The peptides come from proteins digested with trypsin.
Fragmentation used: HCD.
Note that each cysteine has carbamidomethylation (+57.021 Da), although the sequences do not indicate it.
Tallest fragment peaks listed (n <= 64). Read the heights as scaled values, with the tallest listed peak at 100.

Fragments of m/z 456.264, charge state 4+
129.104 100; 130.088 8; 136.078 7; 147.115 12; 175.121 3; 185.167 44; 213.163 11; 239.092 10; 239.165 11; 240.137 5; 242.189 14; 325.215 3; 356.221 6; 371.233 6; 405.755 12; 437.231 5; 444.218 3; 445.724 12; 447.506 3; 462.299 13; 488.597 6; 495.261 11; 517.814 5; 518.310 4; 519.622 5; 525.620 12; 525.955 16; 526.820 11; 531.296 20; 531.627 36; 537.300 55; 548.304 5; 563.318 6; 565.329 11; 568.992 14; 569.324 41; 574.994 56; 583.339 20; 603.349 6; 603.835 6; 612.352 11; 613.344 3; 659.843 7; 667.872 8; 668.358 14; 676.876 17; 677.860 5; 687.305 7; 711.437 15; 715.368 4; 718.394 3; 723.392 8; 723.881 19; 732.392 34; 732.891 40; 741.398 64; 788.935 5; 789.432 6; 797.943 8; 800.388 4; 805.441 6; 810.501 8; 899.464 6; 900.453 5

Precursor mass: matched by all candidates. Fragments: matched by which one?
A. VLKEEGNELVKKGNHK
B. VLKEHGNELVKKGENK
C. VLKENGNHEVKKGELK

The answer is A.

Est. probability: 99%
Peak labels: y1-H2O 129.104, y1-NH3 130.088, y1 147.115, a2 185.167, b2 213.163, internal-LK 242.189, y6 2+ 356.221, internal-LKE 371.233, y7 2+ 405.755, y4-H2O 437.231, y8 2+ 462.299, y9-H2O 2+ 517.814, y9-NH3 2+ 518.310, y9 2+ 526.820, y14 3+ 537.300, y15 3+ 574.994, y5 583.339, y11-H2O 2+ 603.349, y11-NH3 2+ 603.835, y11 2+ 612.352, y12-H2O 2+ 667.872, y12-NH3 2+ 668.358, y12 2+ 676.876, y6 711.437, y13-H2O 2+ 732.392, y13-NH3 2+ 732.891, y13 2+ 741.398, y14 2+ 805.441, y7 810.501, b8 899.464